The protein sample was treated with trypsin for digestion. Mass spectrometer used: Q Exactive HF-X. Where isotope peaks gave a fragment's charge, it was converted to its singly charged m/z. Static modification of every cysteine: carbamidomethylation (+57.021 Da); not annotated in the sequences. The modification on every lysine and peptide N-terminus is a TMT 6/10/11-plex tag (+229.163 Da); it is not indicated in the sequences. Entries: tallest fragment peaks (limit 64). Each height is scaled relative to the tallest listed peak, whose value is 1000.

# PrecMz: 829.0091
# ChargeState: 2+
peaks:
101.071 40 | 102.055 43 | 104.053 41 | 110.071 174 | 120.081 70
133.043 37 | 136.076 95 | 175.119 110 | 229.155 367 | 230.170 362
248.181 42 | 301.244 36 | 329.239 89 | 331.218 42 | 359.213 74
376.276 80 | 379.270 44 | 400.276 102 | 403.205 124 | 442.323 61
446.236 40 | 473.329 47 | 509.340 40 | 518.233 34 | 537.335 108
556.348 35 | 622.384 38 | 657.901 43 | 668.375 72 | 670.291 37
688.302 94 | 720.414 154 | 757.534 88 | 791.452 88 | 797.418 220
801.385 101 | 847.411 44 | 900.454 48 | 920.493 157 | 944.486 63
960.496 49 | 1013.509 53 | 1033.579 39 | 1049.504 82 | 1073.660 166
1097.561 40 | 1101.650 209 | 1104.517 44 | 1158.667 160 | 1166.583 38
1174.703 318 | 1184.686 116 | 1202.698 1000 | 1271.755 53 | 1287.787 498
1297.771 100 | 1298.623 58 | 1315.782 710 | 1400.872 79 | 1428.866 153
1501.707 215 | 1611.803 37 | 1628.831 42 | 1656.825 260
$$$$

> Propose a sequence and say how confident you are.
GLKPSCTIIPL
Match confidence: high, 99%

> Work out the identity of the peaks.
mz,ion
133.043,imm C(cam)
229.155,y2
230.170,whole tag
400.276,b2
757.534,b3
1073.660,a6
1101.650,b6
1174.703,a7
1184.686,b7-18
1202.698,b7
1287.787,a8
1297.771,b8-18
1315.782,b8
1400.872,a9
1428.866,b9

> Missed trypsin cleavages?
No site was missed.

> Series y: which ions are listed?
y2.